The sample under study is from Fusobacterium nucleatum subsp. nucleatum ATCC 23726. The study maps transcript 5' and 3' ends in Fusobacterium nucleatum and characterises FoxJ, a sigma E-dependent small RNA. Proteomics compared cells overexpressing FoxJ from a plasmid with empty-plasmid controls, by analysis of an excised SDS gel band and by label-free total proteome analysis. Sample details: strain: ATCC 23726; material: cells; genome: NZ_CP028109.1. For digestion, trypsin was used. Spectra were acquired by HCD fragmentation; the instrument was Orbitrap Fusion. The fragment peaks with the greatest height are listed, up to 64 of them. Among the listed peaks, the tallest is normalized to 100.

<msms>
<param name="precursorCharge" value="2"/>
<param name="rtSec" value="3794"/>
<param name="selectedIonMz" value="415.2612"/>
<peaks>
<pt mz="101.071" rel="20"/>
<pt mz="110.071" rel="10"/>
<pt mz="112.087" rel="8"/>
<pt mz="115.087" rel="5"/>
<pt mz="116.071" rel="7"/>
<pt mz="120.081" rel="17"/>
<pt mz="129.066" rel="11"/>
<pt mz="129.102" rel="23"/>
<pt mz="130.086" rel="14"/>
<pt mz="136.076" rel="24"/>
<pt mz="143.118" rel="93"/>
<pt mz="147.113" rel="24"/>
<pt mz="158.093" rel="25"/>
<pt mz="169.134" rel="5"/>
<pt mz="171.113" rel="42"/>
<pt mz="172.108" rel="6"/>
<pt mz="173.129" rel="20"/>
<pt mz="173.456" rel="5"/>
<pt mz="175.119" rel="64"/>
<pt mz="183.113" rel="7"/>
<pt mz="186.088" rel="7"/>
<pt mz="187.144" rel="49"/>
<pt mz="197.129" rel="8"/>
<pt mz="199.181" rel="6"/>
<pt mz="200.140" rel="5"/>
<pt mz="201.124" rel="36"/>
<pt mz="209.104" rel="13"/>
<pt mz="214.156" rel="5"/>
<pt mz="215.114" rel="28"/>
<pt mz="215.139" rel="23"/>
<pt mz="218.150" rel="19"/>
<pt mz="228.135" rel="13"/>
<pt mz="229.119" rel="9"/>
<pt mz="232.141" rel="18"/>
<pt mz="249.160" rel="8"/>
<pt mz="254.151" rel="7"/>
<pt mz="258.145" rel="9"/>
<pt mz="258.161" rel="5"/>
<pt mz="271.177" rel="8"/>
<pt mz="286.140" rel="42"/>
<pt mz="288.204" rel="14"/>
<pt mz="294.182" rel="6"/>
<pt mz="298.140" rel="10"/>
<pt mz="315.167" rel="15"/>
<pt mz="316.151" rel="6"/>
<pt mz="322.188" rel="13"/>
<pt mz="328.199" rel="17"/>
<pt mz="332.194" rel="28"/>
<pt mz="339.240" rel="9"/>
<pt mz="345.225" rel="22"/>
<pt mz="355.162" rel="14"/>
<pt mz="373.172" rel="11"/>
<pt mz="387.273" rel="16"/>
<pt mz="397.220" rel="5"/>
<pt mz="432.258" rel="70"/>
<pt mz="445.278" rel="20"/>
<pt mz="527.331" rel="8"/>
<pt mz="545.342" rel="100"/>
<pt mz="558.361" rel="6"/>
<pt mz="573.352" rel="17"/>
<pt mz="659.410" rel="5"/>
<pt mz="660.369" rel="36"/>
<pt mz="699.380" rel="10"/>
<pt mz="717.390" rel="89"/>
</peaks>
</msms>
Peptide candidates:
* GLTLINAK	tentative, 50%
* GITLINAK	tentative, 50%
I/L variants: identical fragment masses.
Observed mass: 828.508 Da
Assignments (first sequence): y1-18 (129.102) | y1-17 (130.086) | a2 (143.118) | y1 (147.113) | b2 (171.113) | y2-18 (200.140) | y2-17 (201.124) | y2 (218.150) | b3-18 (254.151) | y3-17 (315.167) | y3 (332.194) | y4 (445.278) | y5 (558.361) | y6 (659.410)
Probably mixed in: LGDLSLGR, 2+, precursor 415.74. Ions: y1 (175.119) | y2 (232.141) | b3 (286.140) | y3 (345.225) | y4 (432.258) | y5 (545.342) | y6 (660.369) | y7 (717.390)